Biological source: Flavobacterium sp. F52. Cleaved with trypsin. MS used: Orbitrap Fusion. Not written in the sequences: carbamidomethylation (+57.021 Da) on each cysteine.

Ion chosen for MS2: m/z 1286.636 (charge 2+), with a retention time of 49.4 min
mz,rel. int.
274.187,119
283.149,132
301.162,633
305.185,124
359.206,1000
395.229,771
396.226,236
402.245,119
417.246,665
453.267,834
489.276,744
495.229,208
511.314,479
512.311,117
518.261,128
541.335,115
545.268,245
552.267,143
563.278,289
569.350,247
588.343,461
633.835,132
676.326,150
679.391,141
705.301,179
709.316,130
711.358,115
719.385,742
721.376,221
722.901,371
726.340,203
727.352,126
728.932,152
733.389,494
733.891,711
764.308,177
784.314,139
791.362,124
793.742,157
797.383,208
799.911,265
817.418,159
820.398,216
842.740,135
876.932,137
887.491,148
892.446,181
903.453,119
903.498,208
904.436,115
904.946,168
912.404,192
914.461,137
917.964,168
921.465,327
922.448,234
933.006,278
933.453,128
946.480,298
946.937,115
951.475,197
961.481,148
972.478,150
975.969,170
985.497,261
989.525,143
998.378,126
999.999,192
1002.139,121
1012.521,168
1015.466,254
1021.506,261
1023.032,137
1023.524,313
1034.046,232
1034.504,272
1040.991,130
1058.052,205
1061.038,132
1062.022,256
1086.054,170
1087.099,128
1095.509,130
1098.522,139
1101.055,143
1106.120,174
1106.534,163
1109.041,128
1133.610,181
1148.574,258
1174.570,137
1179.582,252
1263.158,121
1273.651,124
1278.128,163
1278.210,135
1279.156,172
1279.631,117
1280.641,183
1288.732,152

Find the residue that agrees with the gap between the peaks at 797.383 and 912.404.
Delta = 115.021; match: aspartate (D) (residue mass 115.027).

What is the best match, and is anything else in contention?
TNFSLYADGELDITEALMVSGAVR (very strong)

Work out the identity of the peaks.
274.187 y2
402.245 y4
489.276 y5
545.268 b5-H2O
563.278 b5
588.343 y6
709.316 b6-NH3
719.385 y7
726.340 b6
797.383 b7
903.498 y9
912.404 b8
1062.022 y20²⁺
1133.610 y11
1278.128 prec-NH3²⁺